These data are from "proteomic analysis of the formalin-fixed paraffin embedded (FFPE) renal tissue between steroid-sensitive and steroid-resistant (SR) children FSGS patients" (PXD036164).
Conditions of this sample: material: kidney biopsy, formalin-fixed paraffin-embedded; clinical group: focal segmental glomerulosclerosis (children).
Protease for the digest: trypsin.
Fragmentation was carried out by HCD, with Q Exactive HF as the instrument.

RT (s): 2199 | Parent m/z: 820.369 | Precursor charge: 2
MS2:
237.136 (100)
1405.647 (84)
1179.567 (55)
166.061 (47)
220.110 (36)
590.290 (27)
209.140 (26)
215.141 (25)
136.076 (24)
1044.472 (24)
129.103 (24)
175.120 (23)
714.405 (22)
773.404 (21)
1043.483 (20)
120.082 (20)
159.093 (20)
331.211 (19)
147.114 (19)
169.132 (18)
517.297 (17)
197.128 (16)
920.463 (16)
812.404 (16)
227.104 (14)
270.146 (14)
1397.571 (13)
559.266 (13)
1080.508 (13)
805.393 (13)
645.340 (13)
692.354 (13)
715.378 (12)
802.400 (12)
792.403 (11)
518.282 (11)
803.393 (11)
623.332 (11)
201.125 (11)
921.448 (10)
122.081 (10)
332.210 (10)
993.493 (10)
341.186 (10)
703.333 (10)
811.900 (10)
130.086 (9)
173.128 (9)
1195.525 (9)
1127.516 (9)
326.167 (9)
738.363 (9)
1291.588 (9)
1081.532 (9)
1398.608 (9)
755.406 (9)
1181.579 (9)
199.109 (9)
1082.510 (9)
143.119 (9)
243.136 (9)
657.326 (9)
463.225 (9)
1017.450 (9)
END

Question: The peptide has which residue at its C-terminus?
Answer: Arginine (R).

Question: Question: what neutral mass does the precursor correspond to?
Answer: 1638.723 Da, the result of (m/z minus 1.00728) times 2.

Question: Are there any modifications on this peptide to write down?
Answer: Yes. To be listed: carbamidomethylation on C6.

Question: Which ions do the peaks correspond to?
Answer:
175.120: y1 +R
331.211: y3 +GV
517.297: y4 +W
645.340: y5 +Q
773.404: y6 +Q
920.463: y7 +F
1080.508: y8 +C[+57.0215]
1195.525: y9 +D
1397.571: y11 +SD
243.136: b2 +EL
215.141: a2
120.082: immonium F
159.093: immonium W

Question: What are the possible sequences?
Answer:
1) ELSDDC[+57.0215]FQQWGVR (prob. 99%)

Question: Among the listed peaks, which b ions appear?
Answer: b2.

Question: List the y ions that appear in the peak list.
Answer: y1, y3, y4, y5, y6, y7, y8, y9 and y11.

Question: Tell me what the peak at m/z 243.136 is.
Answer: The identity of the m/z 243.136 peak is b2: the first 2 residues (EL), charge 1+.